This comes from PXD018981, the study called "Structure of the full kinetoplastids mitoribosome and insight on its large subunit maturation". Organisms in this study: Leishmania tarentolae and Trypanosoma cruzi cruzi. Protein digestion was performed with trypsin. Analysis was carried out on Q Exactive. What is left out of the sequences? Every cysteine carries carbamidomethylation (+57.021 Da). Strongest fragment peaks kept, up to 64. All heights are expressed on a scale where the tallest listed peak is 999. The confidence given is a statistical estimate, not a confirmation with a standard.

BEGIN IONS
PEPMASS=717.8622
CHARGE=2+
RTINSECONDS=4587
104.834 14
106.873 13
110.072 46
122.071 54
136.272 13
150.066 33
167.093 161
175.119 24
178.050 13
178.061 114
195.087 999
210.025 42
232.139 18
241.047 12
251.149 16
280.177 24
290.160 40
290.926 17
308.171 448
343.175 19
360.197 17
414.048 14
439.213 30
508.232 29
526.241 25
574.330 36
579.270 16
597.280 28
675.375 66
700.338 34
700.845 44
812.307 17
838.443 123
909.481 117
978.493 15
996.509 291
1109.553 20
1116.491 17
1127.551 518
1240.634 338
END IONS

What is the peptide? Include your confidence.
* GHIMSAYTTLQGR (99%)

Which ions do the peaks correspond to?
y1 = 175.119, y2 = 232.139, y3 = 360.197, y5 = 574.330, y6 = 675.375, y7 = 838.443, y8 = 909.481, y9 = 996.509, y10 = 1127.551, y11 = 1240.634, b2 = 195.087, b3 = 308.171, b4 = 439.213, b5 = 526.241, b6 = 597.280, y3-NH3 = 343.175, y9-H2O = 978.493, y10-H2O = 1109.553, b3-H2O = 290.160, b5-H2O = 508.232, b6-H2O = 579.270, a2 = 167.093, a3 = 280.177, HI internal = 251.149, Imm-H = 110.072